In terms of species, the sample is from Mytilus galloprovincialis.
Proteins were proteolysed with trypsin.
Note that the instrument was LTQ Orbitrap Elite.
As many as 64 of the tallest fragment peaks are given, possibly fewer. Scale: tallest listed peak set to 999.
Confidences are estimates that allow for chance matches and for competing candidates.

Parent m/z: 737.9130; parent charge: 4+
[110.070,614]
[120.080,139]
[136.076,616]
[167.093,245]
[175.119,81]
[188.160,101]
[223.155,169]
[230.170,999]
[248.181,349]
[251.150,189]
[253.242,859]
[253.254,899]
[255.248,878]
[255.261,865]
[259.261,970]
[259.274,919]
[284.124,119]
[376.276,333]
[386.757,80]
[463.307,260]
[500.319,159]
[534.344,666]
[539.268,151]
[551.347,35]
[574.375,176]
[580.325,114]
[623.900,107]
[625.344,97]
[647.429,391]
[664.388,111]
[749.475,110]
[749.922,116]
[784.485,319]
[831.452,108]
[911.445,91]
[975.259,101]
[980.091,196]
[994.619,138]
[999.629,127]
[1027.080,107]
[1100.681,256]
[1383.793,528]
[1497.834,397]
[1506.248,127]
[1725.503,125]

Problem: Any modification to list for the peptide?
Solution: Yes, report a TMT 6/10/11-plex tag on the N-terminus, a TMT 6/10/11-plex tag on K1 and a TMT 6/10/11-plex tag on K20.

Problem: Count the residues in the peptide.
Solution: Residues: 20.

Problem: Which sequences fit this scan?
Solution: (tmt)-K(tmt)ANLNTPADNYMYPLHLASK(tmt) (confidence 99%)

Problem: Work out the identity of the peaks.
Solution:
m/z 110.070: immonium H
m/z 136.076: immonium Y
m/z 223.155: y2-H2O^2
m/z 230.170: cleaved tag
m/z 284.124: int. PAD
m/z 376.276: y1
m/z 386.757: b3^2
m/z 463.307: y2
m/z 500.319: b5^2
m/z 534.344: y3
m/z 647.429: y4
m/z 784.485: y5
m/z 994.619: y7
m/z 999.629: b5
m/z 1100.681: b6
m/z 1383.793: b9
m/z 1497.834: b10